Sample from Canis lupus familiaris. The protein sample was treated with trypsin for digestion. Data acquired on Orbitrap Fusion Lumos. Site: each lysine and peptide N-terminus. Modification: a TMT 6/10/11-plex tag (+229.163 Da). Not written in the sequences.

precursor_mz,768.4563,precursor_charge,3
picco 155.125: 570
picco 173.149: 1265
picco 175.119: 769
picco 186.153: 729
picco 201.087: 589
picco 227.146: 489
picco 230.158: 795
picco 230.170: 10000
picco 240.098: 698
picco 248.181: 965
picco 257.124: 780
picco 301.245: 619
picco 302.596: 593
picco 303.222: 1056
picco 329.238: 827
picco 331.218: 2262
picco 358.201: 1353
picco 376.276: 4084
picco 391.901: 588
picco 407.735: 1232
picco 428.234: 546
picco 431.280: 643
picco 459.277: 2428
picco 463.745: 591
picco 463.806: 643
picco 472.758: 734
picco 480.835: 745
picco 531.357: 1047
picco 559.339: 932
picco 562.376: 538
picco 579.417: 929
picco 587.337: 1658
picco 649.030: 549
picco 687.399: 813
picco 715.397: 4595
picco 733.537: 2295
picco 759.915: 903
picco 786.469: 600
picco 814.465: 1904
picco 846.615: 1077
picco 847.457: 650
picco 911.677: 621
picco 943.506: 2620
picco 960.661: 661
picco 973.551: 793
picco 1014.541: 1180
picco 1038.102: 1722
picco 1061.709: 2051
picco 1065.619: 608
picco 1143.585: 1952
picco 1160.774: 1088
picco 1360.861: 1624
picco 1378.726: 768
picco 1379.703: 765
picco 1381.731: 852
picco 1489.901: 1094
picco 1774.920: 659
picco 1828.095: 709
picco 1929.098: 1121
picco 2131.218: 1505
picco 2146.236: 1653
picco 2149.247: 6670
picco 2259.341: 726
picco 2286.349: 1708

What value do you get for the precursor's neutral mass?
Evaluating 3 × (m/z − 1.00728) gives 2302.347 Da.

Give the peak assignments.
| m/z | ion |
|---|---|
| 376.276 | y1 |
| 733.537 | y2 |
| 846.615 | y3 |
| 960.661 | y4 |
| 480.835 | y4^2+ |
| 1061.709 | y5 |
| 531.357 | y5^2+ |
| 1160.774 | y6 |
| 1360.861 | y8 |
| 1489.901 | y9 |
| 331.218 | b1 |
| 459.277 | b2 |
| 587.337 | b3 |
| 715.397 | b4 |
| 814.465 | b5 |
| 943.506 | b6 |
| 1014.541 | b7 |
| 1143.585 | b8 |
| 786.469 | y10-NH3^2+ |
| 303.222 | a1 |
| 431.280 | a2 |
| 559.339 | a3 |
| 687.399 | a4 |
| 201.087 | int EA |
| 257.124 | int QQ |
| 230.170 | intact tag |

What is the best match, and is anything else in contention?
TQQQVEAEVTNIKK, probability 0.99

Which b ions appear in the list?
b1, b2, b3, b4, b5, b6, b7 and b8.

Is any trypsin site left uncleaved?
Cleavage was missed after K13, for a total of 1.

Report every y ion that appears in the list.
y1, y2, y3, y4, y5, y6, y8 and y9.